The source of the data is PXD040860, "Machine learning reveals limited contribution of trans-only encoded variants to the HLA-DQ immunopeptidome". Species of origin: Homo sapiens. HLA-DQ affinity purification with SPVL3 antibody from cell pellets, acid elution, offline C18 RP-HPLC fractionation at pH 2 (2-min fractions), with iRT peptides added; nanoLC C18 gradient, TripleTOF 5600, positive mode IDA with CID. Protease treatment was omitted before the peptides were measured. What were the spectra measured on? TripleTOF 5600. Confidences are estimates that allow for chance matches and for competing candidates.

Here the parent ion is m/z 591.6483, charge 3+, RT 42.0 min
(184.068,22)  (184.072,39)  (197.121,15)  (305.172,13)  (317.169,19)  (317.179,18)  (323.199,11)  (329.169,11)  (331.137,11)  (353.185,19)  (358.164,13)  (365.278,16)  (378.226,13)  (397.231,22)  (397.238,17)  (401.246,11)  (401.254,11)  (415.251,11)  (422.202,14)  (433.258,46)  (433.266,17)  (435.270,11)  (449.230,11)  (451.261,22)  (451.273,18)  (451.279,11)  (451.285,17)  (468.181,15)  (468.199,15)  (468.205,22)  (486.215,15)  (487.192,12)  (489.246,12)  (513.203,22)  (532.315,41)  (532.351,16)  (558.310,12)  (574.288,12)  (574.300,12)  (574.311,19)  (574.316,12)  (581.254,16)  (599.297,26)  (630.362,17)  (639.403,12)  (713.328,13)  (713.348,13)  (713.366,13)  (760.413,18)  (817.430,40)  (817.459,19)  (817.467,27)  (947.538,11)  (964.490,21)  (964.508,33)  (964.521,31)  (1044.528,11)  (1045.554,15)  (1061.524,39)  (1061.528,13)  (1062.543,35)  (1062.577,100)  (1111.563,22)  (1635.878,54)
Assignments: 435.270 is y3; 532.315 is y4; 760.413 is y6; 817.430 is y7; 964.508 is y8; 1061.528 is y9; 486.215 is b4; 599.297 is b5; 305.172 is y2-NH3; 1044.528 is y9-NH3; 353.185 is b3-H2O; 468.205 is b4-H2O
Shortlist:
1. ELQDIIPFGNNPIFR - very high
Precursor mass error: -1.5 ppm | Share of listed intensity explained: 20% | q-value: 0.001 | Protein match: Delta(24)-sterol reductase (DHCR24, Q15392) | Protein positions: 338-352